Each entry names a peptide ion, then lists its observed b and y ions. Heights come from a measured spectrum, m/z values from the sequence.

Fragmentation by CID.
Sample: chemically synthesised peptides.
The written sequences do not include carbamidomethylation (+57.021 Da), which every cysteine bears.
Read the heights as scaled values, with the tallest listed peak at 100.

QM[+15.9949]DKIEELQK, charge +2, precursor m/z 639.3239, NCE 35
275.1714 14 y2
276.1013 7 b2
316.6573 3 b5(2+)
380.2160 2 y6(2+)
381.1786 3 b6(2+)
388.2554 39 y3
391.1282 6 b3
444.2635 29 y7(2+)
502.2419 22 b8(2+)
517.2980 100 y4
632.3073 45 b5
646.3406 36 y5
759.4247 45 y6
761.3498 17 b6
887.5197 31 y7
890.3924 13 b7
1002.5466 33 y8
1003.4765 24 b8
1131.5350 32 b9
1149.5820 7 y9

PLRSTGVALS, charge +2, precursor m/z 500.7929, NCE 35
211.1441 1 b2
219.1339 8 y2
278.1661 1 b5(2+)
290.1711 2 y3
306.6768 1 b6(2+)
356.2110 10 b7(2+)
367.2452 5 b3
389.2395 1 y4
391.7296 82 b8(2+)
446.2609 1 y5
448.2716 100 b9(2+)
452.2665 1 y9(2+)
454.2773 1 b4
547.3086 1 y6
555.3250 4 b5
612.3464 2 b6
634.3406 1 y7
711.4148 22 b7
782.4519 58 b8
790.4418 1 y8
895.5359 3 b9
903.5258 1 y9

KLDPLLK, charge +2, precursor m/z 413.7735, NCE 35
147.1128 8 y1
242.1863 3 b2
260.1969 6 y2
293.1840 1 y5(2+)
357.2133 56 b3
373.2809 1 y3
454.2660 1 b4
470.3337 100 y4
567.3501 6 b5
585.3607 27 y5
680.4341 22 b6
698.4447 61 y6

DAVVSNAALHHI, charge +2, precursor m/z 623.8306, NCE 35
187.0713 9 b2
269.1608 12 y2
286.1397 36 b3
331.1927 1 y6(2+)
385.2082 11 b4
388.2141 5 y7(2+)
406.2197 18 y3
431.7301 8 y8(2+)
489.7538 1 b10(2+)
519.3038 17 y4
530.7985 26 y10(2+)
558.2833 18 b11(2+)
566.3171 19 y11(2+)
586.2831 1 b6
590.3409 26 y5
657.3203 10 b7
661.3780 17 y6
728.3574 5 b8
775.4210 26 y7
841.4414 5 b9
862.4530 100 y8
961.5214 60 y9
978.5003 12 b10
1060.5898 4 y10
1115.5592 3 b11
1131.6270 1 y11

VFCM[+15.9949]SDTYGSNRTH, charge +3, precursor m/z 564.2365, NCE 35
207.1164 1 y3(2+)
247.1441 6 b2
257.1244 1 y2
264.1379 1 y4(2+)
307.6539 1 y5(2+)
336.1646 2 y6(2+)
407.1747 3 b3
413.2256 1 y3
417.6963 2 y7(2+)
468.2201 4 y8(2+)
525.7336 4 y9(2+)
527.2685 2 y4
569.2496 1 y10(2+)
614.3005 1 y5
641.2422 1 b5
642.7673 16 y11(2+)
671.3220 5 y6
717.7925 1 b12(2+)
722.7827 100 y12(2+)
756.2691 1 b6
768.3163 2 b13(2+)
796.3168 16 y13(2+)
834.3853 1 y7
857.3168 1 b7
935.4330 1 y8
1020.3801 1 b8
1050.4600 1 y9
1077.4016 1 b9
1137.4919 1 y10
1164.4336 1 b10
1278.4766 1 b11

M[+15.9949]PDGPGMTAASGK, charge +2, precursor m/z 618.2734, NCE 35
204.1343 6 y2
245.0954 18 b2
291.1663 17 y3
333.1680 1 y7(2+)
360.1224 12 b3
362.2034 13 y4
410.2051 7 y9(2+)
417.1439 16 b4
433.2405 20 y5
438.7158 3 y10(2+)
496.2293 7 y11(2+)
514.1966 2 b5
534.2882 47 y6
544.7557 16 y12(2+)
571.2181 10 b6
665.3287 10 y7
702.2585 4 b7
722.3502 7 y8
803.3062 3 b8
819.4029 39 y9
874.3433 5 b9
876.4244 100 y10
945.3805 10 b10
991.4513 46 y11
1032.4125 4 b11
1088.5040 10 y12
1089.4340 8 b12

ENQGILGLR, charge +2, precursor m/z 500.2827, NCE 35
175.1190 9 y1
244.0928 2 b2
288.2030 9 y2
345.2245 75 y3
372.1514 4 b3
378.7400 8 y7(2+)
429.1729 1 b4
435.7614 1 y8(2+)
458.3085 100 y4
542.2569 6 b5
571.3926 6 y5
628.4141 24 y6
655.3409 5 b6
712.3624 1 b7
756.4727 9 y7
825.4465 3 b8
870.5156 1 y8

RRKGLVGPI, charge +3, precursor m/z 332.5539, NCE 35
132.1019 1 y1
157.1084 1 b2(2+)
221.1559 1 b3(2+)
229.1547 5 y2
249.6666 1 b4(2+)
286.1761 2 y3
306.2086 1 b5(2+)
313.2095 1 b2
342.2262 1 y7(2+)
355.7428 9 b6(2+)
384.2536 100 b7(2+)
420.2767 1 y8(2+)
432.7800 10 b8(2+)
498.3259 1 b4
498.3286 1 y5
555.3501 1 y6
611.4100 1 b5
683.4450 1 y7

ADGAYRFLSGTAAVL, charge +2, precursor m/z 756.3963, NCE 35
231.1703 2 y2
244.0928 1 b3
302.2074 1 y3
315.1299 1 b4
373.2445 2 y4
391.1850 1 b7(2+)
474.2922 1 y5
478.1932 1 b5
491.2431 1 b9(2+)
531.3137 2 y6
570.2776 2 b11(2+)
599.3350 2 y11(2+)
605.7962 7 b12(2+)
618.3457 7 y7
634.2944 14 b6
634.8535 6 y12(2+)
641.3148 68 b13(2+)
663.3643 1 y13(2+)
690.8489 100 b14(2+)
731.4298 1 y8
781.3628 3 b7
878.4982 2 y9
894.4468 16 b8
981.4789 7 b9
1034.5994 1 y10
1038.5004 2 b10
1139.5480 8 b11
1197.6626 1 y11
1210.5851 5 b12
1268.6997 1 y12
1281.6222 12 b13
1325.7212 1 y13
1380.6907 1 b14

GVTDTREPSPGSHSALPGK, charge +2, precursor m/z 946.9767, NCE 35
301.1870 28 y3
373.1718 1 b4
414.2711 9 y4
427.2299 1 y9(2+)
472.2276 1 b9(2+)
474.2195 1 b5
485.3082 3 y5
519.2723 2 y11(2+)
520.7540 1 b10(2+)
549.2647 1 b11(2+)
567.7988 2 y12(2+)
572.3402 7 y6
592.7808 1 b12(2+)
630.3206 7 b6
632.3200 6 y13(2+)
661.3102 7 b13(2+)
704.8262 10 b14(2+)
709.3992 8 y7
710.3706 2 y14(2+)
740.3448 43 b15(2+)
759.3632 26 b7
760.8944 96 y15(2+)
796.8868 100 b16(2+)
818.4079 5 y16(2+)
845.4132 5 b17(2+)
853.4526 3 y9
856.4159 3 b8
868.9318 4 y17(2+)
873.9239 15 b18(2+)
918.4659 2 y18(2+)
950.5054 2 y10
1037.5375 3 y11
1040.5007 2 b10
1097.5222 3 b11
1134.5902 24 y12
1184.5542 9 b12
1263.6328 4 y13
1321.6132 11 b13
1408.6451 4 b14
1419.7339 1 y14
1479.6823 14 b15
1520.7816 1 y15
1592.7664 80 b16
1635.8085 1 y16
1746.8406 1 b18

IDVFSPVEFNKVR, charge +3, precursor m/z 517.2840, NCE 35
175.1190 1 y1
229.1183 13 b2
274.1874 1 y2
328.1867 6 b3
332.2005 1 y5(2+)
402.2823 1 y3
446.2560 1 y7(2+)
475.2551 2 b4
494.7823 4 y8(2+)
538.2984 19 y9(2+)
562.2871 1 b5
611.8326 61 y10(2+)
659.3399 1 b6
661.3668 100 y11(2+)
688.3665 1 b12(2+)
718.8802 38 y12(2+)
758.4083 1 b7
792.4363 1 y6
887.4509 1 b8
891.5047 1 y7
988.5574 1 y8
1075.5895 1 y9
1148.5623 1 b10

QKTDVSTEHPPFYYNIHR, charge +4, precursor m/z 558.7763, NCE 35
175.1190 7 y1
213.1346 4 y3(2+)
237.1214 1 b4(2+)
257.1608 1 b2
270.1561 13 y4(2+)
286.6556 1 b5(2+)
289.1487 1 y6(3+)
312.1779 43 y2
330.1716 1 b6(2+)
338.1715 1 y7(3+)
351.6877 27 y5(2+)
358.2085 1 b3
370.5224 1 y8(3+)
375.1841 1 b10(3+)
380.6954 1 b7(2+)
402.8733 35 y9(3+)
407.5350 1 b11(3+)
425.2619 34 y3
433.2194 7 y6(2+)
445.2167 1 b8(2+)
448.5596 19 y10(3+)
456.5579 13 b12(3+)
473.2354 4 b4
506.7536 4 y7(2+)
510.9123 7 b13(3+)
513.7462 3 b9(2+)
525.2564 11 y12(3+)
539.3049 70 y4
554.2671 1 y13(3+)
555.2800 1 y8(2+)
565.2667 1 b14(3+)
572.3038 2 b5
587.2899 51 y14(3+)
603.8063 100 y9(2+)
610.7990 3 b11(2+)
625.6322 13 y15(3+)
659.3148 47 y16(3+)
659.3359 47 b6
672.3358 16 y10(2+)
684.3331 10 b12(2+)
686.6620 7 b17(3+)
702.3682 23 y5
736.8571 5 y11(2+)
760.3835 2 b7
765.8648 19 b13(2+)
787.3810 11 y12(2+)
830.8970 14 y13(2+)
847.3965 6 b14(2+)
865.4315 4 y6
880.4312 10 y14(2+)
889.4261 1 b8
904.4179 6 b15(2+)
988.4685 1 y16(2+)
1012.4999 1 y7
1026.4851 1 b9
1109.5527 1 y8
1206.6055 1 y9
1220.5906 1 b11

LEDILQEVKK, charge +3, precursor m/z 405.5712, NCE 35
147.1128 1 y1
187.6417 1 y3(2+)
243.1339 12 b2
252.1630 1 y4(2+)
275.2078 1 y2
316.1923 1 y5(2+)
358.1609 2 b3
372.7343 4 y6(2+)
374.2762 2 y3
429.2764 6 y7(2+)
471.2449 2 b4
486.7899 100 y8(2+)
503.3188 3 y4
534.8004 1 b9(2+)
551.3112 28 y9(2+)
584.3290 1 b5
631.3774 2 y5
712.3876 1 b6
744.4614 2 y6
841.4302 1 b7
857.5455 1 y7
940.4986 1 b8

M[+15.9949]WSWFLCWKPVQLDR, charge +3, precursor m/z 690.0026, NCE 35
266.1479 1 y4(2+)
290.1459 1 y2
334.1220 18 b2
364.2085 2 y6(2+)
403.2299 4 y3
421.1540 5 b3
428.2560 2 y7(2+)
521.2957 3 y8(2+)
531.2885 3 y4
601.3110 8 y9(2+)
607.2333 3 b4
630.3569 2 y5
657.8530 11 y10(2+)
671.2990 1 b9(2+)
719.8254 1 b10(2+)
727.4097 24 y6
731.3872 24 y11(2+)
754.3018 1 b5
769.3596 1 b11(2+)
824.4269 56 y12(2+)
855.5047 2 y7
867.9429 100 y13(2+)
947.4444 1 b14(2+)
960.9825 12 y14(2+)
1027.4165 2 b7
1041.5840 1 y8
1201.6146 1 y9
1213.4957 2 b8
1314.6987 1 y10
1341.5907 1 b9